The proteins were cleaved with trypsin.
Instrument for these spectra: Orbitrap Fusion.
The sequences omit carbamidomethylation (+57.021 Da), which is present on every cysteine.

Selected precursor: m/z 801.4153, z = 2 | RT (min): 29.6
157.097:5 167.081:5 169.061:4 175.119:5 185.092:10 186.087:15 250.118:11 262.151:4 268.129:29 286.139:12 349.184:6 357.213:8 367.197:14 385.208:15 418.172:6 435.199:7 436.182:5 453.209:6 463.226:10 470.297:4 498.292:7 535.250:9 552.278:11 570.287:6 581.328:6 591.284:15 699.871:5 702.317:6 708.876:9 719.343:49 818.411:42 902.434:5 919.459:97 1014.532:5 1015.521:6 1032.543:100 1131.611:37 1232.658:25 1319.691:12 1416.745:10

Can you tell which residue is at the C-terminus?
Arginine [R].

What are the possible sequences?
ANPSTVLTVQQNSSR, probability 0.99

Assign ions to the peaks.
int PS-CO (157.097), int PS-H2O (167.081), b2-NH3 (169.061), y1 (175.119), int PS (185.092), b2 (186.087), y2 (262.151), int PST-H2O (268.129), int PST (286.139), y3 (349.184), int PSTV (385.208), b5-H2O (453.209), y4 (463.226), int PSTVL (498.292), b6-H2O (552.278), b6 (570.287), y5 (591.284), y13-H2O^2 (699.871), y6-NH3 (702.317), y13^2 (708.876), y6 (719.343), y7 (818.411), y8-NH3 (902.434), y8 (919.459), y9-H2O (1014.532), y9-NH3 (1015.521), y9 (1032.543), y10 (1131.611), y11 (1232.658), y12 (1319.691), y13 (1416.745)